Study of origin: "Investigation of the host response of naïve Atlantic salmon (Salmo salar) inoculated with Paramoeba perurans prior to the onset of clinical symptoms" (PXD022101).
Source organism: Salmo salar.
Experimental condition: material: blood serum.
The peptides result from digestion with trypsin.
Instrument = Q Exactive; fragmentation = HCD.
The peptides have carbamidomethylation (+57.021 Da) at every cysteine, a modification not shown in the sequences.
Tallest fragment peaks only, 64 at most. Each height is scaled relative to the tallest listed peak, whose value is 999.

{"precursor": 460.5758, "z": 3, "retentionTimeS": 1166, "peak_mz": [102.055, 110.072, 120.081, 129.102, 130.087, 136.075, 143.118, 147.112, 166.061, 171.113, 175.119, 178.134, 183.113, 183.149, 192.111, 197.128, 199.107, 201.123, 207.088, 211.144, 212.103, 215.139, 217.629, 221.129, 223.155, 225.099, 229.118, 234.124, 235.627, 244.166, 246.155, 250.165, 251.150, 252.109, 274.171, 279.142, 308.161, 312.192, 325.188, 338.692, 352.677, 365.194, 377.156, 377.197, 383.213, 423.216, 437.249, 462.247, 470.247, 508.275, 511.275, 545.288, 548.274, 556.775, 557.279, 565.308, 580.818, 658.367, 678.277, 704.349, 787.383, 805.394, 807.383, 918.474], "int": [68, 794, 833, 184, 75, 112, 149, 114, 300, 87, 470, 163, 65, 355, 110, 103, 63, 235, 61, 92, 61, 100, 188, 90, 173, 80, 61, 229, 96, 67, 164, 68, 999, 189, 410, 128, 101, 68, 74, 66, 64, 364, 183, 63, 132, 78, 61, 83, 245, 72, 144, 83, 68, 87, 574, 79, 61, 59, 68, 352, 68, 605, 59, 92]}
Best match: LHNPITFSSHAR
Probability correct: 0.99
Molecular formula: C61H94N20O17 | Calculated mass: 1378.7106 Da | Matched intensity: 67% | Bonds covered: 10 of 11 | Protein match: Coagulation factor IX (f9a, A0A1S3STQ4) | Location: 345-356 | Measured neutral mass: 1378.706 Da | Residues whose order the peaks leave open: L1-H2
Fragment ions:
251.150	b2
120.081	immonium F
110.072	immonium H
805.394	y7
557.279	y5
175.119	y1
365.194	b3
183.149	int PI-CO
704.349	y6
470.247	y4
252.109	int HN
223.155	a2
246.155	y2
383.213	y3
279.142	y5(2+)
192.111	y3(2+)
197.128	int IT-H2O
215.139	int IT
235.627	y4(2+)
918.474	y8
211.144	int PI
556.775	y10-NH3(2+)
462.247	b4
225.099	int SH
325.188	int NPI
787.383	y7-H2O
312.192	int PIT
338.692	b6(2+)
352.677	y6(2+)
377.197	y10(3+)
207.088	int SH-H2O
212.103	int NP
658.367	b6-H2O